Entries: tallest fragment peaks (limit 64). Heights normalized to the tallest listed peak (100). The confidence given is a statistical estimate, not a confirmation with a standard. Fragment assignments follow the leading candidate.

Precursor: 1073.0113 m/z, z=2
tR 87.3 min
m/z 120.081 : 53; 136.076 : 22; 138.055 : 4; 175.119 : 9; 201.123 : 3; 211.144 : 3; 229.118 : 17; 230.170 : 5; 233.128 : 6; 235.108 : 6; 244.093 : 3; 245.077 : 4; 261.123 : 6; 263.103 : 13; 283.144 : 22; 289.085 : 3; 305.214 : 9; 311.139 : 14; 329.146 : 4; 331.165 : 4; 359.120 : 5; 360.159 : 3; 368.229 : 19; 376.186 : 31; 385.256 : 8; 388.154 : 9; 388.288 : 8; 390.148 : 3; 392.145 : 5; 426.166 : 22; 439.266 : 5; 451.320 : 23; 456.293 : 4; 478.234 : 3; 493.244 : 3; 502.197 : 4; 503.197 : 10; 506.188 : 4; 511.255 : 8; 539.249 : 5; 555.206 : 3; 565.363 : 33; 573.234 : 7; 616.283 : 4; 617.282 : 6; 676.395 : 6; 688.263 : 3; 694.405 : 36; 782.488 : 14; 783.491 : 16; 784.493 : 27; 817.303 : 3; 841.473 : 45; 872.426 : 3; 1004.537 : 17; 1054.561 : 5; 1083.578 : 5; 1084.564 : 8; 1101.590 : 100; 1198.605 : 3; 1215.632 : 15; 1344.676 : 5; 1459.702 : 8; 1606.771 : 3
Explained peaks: y6 at 1101.59 | immonium F at 120.08 | y4 at 841.47 | y3 at 694.41 | y2 at 565.36 | b3 at 376.19 | y1 at 451.32 | immonium Y at 136.08 | internal DFY at 426.17 | internal FY-CO at 283.14 | b2 at 229.12 | y5 at 1004.54 | y7 at 1215.63 | internal FY at 311.14 | internal DF at 263.10 | whole tag at 305.21 | y9 at 1459.70 | a4 at 511.26 | y6-NH3 at 1084.56 | internal DFYF at 573.23 | internal PY-CO at 233.13 | internal PY at 261.12 | internal DF-CO at 235.11 | y3-H2O at 676.40 | y6-H2O at 1083.58 | internal FDE at 392.15 | y8 at 1344.68 | b4 at 539.25 | internal DEN at 359.12 | internal FDEN at 506.19 | internal DE at 245.08 | y7-NH3 at 1198.61 | y10 at 1606.77 | a2 at 201.12 | internal YFDE at 555.21 | internal EN at 244.09
Candidate sequences:
#1 IDFYFDENPYFENK(+304.21) | confident
Theoretical neutral mass: 2144.0063 Da; Precursor mass error: +0.8 ppm; Share of listed intensity explained: 75%; Cleavages seen: 12 of 13; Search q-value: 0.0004; Residues the ladder does not order: I1-D2

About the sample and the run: Sample species: Rattus norvegicus. Protease for the digest: trypsin. These spectra were measured on Q Exactive HF.